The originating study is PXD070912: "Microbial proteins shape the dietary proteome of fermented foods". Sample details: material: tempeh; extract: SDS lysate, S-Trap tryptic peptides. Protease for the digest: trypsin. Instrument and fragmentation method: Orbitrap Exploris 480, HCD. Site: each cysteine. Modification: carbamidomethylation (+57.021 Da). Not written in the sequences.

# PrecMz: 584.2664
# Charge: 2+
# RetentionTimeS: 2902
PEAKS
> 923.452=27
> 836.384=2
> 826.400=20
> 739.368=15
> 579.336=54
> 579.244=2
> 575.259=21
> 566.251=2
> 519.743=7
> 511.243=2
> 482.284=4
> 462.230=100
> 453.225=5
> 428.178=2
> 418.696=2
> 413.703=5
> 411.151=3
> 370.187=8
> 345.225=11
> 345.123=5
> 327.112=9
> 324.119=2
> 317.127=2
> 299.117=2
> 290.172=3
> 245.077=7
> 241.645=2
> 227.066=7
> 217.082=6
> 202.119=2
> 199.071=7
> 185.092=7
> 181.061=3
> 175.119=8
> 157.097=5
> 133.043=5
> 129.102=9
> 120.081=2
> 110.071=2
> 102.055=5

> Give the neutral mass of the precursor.
Taking the proton mass 1.00728 off the m/z and then multiplying by 2 gives 1166.518 Da.

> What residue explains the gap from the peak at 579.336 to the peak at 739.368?
The interval measures 160.032 and matches cysteine (C) with carbamidomethylation, residue mass 160.031.

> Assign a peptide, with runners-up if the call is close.
* EDPSCPHGIR | very high, 99%

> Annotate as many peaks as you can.
102.06  a1
110.07  imm. H
133.04  imm. C(cam)
157.10  internal PS-28
175.12  y1
185.09  internal PS
217.08  a2
227.07  b2-18
245.08  b2
290.17  y5^2+
324.12  b3-18
327.11  internal PSC-18
345.12  internal PSC
345.23  y3
370.19  y6^2+
411.15  b4-18
413.70  y7^2+
453.23  y8-18^2+
462.23  y8^2+
482.28  y4
519.74  y9^2+
575.26  precursor-18^2+
579.34  y5
739.37  y6
826.40  y7
923.45  y8